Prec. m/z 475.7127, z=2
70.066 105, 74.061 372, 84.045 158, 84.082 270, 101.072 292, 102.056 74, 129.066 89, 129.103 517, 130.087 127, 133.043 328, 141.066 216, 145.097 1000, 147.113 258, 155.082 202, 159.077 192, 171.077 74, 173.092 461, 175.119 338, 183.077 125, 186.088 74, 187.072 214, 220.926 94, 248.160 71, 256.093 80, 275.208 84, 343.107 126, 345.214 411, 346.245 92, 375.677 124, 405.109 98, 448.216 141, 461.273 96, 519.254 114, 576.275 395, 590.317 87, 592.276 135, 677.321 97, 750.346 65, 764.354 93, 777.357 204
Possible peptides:
1. ADSTGATGDR [firm, 99%]
Chemical formula: C35H59N13O18
Theoretical neutral mass: 949.4101 Da
Precursor mass error: +0.8 ppm
Peak identities: y6 (576.275), immonium T (74.061), y1 (175.119), b2 (187.072), a2 (159.077), y4 (448.216), y5 (519.254), y7 (677.321), y8 (764.354), b3-H2O (256.093)

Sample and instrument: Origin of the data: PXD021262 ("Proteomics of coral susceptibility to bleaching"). Experimental condition: organism: Montipora capitata; material: coral tissue and skeletal matrix. Cleaved with trypsin. Mass spectrometer Q Exactive, fragmentation HCD.